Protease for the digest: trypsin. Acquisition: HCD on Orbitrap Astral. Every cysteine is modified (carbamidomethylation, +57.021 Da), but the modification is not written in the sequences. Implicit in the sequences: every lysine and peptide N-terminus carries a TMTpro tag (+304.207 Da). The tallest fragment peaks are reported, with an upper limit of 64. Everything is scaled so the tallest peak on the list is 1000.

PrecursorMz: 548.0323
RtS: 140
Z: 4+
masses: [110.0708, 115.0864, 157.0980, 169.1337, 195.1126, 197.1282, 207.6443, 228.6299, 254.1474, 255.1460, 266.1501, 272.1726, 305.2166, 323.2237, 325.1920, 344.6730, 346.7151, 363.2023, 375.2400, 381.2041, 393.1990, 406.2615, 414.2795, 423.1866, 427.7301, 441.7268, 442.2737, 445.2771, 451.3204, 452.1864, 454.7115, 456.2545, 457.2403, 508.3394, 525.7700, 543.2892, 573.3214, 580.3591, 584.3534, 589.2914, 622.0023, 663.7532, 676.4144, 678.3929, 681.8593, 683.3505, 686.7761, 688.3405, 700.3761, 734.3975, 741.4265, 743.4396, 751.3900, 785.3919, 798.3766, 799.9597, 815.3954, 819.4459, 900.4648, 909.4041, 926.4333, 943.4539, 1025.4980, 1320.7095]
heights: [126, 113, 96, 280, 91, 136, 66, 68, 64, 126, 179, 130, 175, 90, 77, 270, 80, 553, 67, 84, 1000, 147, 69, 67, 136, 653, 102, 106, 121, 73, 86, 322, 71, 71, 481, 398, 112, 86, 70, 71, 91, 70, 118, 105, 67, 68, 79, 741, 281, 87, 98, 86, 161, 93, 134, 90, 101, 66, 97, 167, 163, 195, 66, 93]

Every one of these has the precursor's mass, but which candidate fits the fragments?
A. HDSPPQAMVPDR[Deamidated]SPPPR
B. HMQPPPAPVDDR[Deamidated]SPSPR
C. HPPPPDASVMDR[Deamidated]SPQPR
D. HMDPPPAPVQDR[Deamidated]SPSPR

HMDPPPAPVQDR[Deamidated]SPSPR, option D.

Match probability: 0.90
Fragment assignments:
mz,ion
110.0708,imm H
169.1337,internal-PV-28
195.1126,internal-PP
197.1282,internal-PV
228.6299,y4^2
255.1460,y2-17
266.1501,internal-PPA
272.1726,y2
305.2166,intact tag
344.6730,b3^2
363.2023,internal-PPPA
393.1990,b4^2
414.2795,a1
441.7268,b5^2
442.2737,b1
456.2545,y4
525.7700,b7^2
543.2892,y5
573.3214,b2
683.3505,y6-17
688.3405,b3
700.3761,y6
751.3900,y14^2
785.3919,b4
798.3766,y7-17
815.3954,y7
926.4333,y8-17
943.4539,y8
1025.4980,y9-17